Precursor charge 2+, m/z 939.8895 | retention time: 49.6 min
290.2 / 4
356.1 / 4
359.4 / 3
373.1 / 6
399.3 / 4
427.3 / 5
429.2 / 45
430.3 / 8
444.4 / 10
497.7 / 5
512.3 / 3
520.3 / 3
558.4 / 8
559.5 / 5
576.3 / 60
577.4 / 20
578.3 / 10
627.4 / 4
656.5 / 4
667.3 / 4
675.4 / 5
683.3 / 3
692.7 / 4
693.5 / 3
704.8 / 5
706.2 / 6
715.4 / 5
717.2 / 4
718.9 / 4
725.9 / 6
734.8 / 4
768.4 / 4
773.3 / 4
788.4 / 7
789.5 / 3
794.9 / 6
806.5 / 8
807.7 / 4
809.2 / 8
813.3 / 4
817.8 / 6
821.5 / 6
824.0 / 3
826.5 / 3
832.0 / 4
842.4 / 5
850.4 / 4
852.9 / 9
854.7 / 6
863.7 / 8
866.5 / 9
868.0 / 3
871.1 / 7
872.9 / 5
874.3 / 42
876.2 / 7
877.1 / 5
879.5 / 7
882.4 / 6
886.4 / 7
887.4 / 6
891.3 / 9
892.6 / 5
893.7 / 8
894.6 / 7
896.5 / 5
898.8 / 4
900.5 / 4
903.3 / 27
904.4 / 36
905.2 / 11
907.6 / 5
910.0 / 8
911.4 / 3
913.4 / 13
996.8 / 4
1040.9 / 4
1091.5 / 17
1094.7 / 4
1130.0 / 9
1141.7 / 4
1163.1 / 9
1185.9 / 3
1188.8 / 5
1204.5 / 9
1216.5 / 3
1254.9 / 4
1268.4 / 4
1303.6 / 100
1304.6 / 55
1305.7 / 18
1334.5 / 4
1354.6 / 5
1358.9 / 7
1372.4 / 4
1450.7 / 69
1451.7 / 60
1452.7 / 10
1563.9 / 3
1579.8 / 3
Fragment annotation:
ion	m/z
y4	429.2
y4 isotope	430.3
y5	576.3
y5 isotope	577.4
y6	675.4
y7	788.4
y7 isotope	789.5
b15++	874.3
y8-NH3	900.5
b9	1091.5
b10	1204.5
b11	1303.6
b11 isotope	1304.6
y11	1354.6
b12	1450.7
b12 isotope	1451.7
Likeliest peptide: (pyro)-QEGQVGHY(ph)ELVM(ox)PQAN (0.90)
Mods: cyclisation to pyroglutamate on the N-terminus, phosphorylation on Y8 and oxidation on M12
Chemical formula: C77H116N21O30PS
Mass error: -0.6 ppm
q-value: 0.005
Species: Homo sapiens
Residues whose order the peaks leave open: Q1-V5, G6-E9, P13-A15

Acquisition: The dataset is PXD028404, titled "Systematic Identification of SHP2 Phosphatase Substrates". Species: Homo sapiens. Sample details: strain: HEK293 SHP2 knockout; material: cells; genotype: SHP2 C459S/D425A substrate-trapping mutant; treatment: EGF; extract: global, PT66 phosphotyrosine antibody and PolyMAC enrichment. Digestion was done with trypsin. MS instrument: LTQ Orbitrap Velos | fragmentation: CID. Expect fragment mass errors of up to 0.5 m/z.